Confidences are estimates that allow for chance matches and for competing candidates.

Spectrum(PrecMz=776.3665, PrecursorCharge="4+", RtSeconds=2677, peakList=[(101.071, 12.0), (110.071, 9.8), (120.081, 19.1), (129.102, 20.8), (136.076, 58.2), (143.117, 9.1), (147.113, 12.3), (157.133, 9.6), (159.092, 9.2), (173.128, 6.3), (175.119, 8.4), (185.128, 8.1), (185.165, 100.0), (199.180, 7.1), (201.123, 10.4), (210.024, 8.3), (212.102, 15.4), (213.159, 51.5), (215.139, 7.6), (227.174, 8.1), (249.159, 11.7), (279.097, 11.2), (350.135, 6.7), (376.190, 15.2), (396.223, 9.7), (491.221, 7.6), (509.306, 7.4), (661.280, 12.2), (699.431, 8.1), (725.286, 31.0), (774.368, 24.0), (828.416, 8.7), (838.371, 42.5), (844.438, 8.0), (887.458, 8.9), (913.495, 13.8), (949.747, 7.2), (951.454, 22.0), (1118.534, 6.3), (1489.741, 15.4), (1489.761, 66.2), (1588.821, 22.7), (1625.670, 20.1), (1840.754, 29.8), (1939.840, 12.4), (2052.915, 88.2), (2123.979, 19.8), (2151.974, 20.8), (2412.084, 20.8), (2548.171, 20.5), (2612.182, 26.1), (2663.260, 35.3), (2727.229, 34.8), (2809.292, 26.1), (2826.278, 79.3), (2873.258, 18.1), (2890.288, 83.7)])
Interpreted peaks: 175.119 y1 +R; 376.190 y3 +NS; 491.221 y4 +D; 725.286 y6 +SM[+15.9949]; 838.371 y7 +L; 951.454 y8 +I; 2412.084 y21; 2890.288 y25; 213.159 b2 +VL; 2052.915 b18; 2151.974 b19 +V; 2612.182 b23; 2727.229 b24 +D; 774.368 y7-CH4SO; 887.458 y8-CH4SO; 2826.278 y25-CH4SO; 2873.258 y25-NH3; 2663.260 b24-CH4SO; 185.165 a2; 173.128 internal IS-CO; 199.180 internal IL-CO; 201.123 internal IS; 227.174 internal IL; 279.097 internal YD; 350.135 internal YDA; 101.071 imm Q; 110.071 imm H; 136.076 imm Y
Rank 1: VLYDAEISQIHQSVTDTNVILSM[+15.9949]DNSR plus a potassium ion in place of a proton (+37.956 Da), site not determined (40%)
Precursor neutral mass: 3101.437 Da

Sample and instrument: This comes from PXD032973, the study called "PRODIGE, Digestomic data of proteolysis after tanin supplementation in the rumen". Sample origin: Medicago x varia. Protein digestion was performed with trypsin.